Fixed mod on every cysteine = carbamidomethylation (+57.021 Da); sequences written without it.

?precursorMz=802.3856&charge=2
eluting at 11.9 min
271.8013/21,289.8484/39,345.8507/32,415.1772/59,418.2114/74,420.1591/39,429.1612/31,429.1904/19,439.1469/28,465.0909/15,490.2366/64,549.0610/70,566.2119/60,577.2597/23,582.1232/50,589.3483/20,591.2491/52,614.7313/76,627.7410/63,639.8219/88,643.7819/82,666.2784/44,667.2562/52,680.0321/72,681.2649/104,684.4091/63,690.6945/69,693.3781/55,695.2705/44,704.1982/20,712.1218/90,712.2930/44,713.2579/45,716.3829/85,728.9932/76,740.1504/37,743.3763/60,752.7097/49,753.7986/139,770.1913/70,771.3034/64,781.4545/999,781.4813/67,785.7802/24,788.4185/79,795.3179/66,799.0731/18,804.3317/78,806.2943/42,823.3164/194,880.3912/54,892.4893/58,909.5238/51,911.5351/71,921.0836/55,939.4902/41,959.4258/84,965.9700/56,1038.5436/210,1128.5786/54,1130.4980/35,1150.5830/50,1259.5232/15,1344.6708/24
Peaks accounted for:
- 566.21: b5
- 684.41: y7
- 781.45: y8
- 795.32: a7
- 806.29: b7-NH3
- 823.32: b7
- 892.49: y9-NH3
- 909.52: y9
- 1038.54: y10
- 1130.50: b10
- 1150.58: y11-NH3
Candidate: SDSFEEQPPLGAQAK, 90%
Modifications: none
Formula: C69H106N18O26
Mass error: +2.5 ppm
Bond coverage: 5 of 14
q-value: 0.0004
Order taken from the database: S1-E5, P9-L10, G11-K15

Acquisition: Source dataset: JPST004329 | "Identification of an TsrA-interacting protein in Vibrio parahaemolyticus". The study asks how the small protein TsrA represses the type III secretion system 2 regulator VtrB in Vibrio parahaemolyticus. His-tagged TsrA on Ni-NTA beads was incubated with bacterial lysate, and a co-purifying band of about 17 kDa was cut from an SDS-PAGE gel and identified by LC-MS/MS. Recorded for this sample: organism: Vibrio parahaemolyticus; strain: RIMD2210633. Proteins were digested with trypsin.